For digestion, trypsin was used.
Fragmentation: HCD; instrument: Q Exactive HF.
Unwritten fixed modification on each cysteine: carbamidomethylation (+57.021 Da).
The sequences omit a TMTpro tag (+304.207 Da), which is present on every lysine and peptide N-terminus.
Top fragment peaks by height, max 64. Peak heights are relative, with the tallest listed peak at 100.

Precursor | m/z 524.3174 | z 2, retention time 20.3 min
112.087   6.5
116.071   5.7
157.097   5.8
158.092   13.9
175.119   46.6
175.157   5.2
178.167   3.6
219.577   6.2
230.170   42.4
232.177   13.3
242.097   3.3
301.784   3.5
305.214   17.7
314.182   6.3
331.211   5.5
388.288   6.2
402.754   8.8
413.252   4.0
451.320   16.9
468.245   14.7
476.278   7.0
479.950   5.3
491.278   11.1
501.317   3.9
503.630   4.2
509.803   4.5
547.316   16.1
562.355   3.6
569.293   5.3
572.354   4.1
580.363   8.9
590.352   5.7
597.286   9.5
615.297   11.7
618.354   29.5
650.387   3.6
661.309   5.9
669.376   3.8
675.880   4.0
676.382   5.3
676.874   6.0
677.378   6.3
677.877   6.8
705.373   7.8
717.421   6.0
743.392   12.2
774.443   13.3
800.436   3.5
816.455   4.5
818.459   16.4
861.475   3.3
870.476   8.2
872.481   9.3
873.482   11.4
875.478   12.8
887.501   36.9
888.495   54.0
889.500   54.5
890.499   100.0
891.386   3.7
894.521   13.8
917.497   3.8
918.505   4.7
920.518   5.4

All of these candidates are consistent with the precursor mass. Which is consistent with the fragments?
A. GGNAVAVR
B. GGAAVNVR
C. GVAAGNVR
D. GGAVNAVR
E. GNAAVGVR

GNAAVGVR, candidate E.

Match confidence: 99%
Peak identities:
ion	m/z
Imm-R-NH3	112.09
y1-NH3	158.09
y1	175.12
whole tag	305.21
y3-NH3	314.18
y3	331.21
y4-NH3	413.25
b2	476.28
y5	501.32
b3	547.32
y6	572.35
b4	618.35
y7-NH3	669.38
b5	717.42
b6	774.44